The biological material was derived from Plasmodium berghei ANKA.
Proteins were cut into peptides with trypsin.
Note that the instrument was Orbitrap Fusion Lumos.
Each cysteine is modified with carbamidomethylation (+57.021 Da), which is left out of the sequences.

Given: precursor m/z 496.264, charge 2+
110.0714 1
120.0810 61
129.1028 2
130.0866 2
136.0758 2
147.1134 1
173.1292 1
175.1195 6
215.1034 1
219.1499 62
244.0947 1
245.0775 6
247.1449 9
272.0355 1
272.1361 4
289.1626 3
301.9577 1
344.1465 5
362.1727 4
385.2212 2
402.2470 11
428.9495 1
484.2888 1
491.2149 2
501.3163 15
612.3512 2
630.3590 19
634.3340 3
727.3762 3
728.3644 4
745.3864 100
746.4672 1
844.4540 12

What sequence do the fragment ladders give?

The neutral mass of the precursor (m/z 496.264, 2+) is 990.513 Da.

y series (read from the C-terminus; start 19.018, water plus a proton):
y1 175.1195: +156.1017 = R
y2 289.1626: +114.0431 = N
y3 402.2470: +113.0844 = L/I
y4 501.3163: +99.0693 = V
y5 630.3590: +129.0427 = E
y6 745.3864: +115.0274 = D
y7 844.4540: +99.0676 = V
Gap from the last y ion to MH+: 147.07 = F

b series from the N-terminal end, starting value H+ (1.007):
b2 247.1449: +246.1376 = maybe F + V; order not shown
b3 362.1727: +115.0278 = D
b4 491.2149: +129.0422 = E

We match the spectrum to FVDEVLNR, calculated mass 990.513 Da. Note that the steps do not separate L from I.

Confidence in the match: 0.99
Matched peaks:
mz,ion
175.12,y1+
289.16,y2+
402.25,y3+
501.32,y4+
630.36,y5+
745.39,y6+
844.45,y7+
247.14,b2+
362.17,b3+
491.21,b4+
272.14,y2-NH3+
385.22,y3-NH3+
484.29,y4-NH3+
612.35,y5-H2O+
727.38,y6-H2O+
728.36,y6-NH3+
219.15,a2+
215.10,internal-VD
245.08,internal-DE
344.15,internal-VDE
120.08,F immonium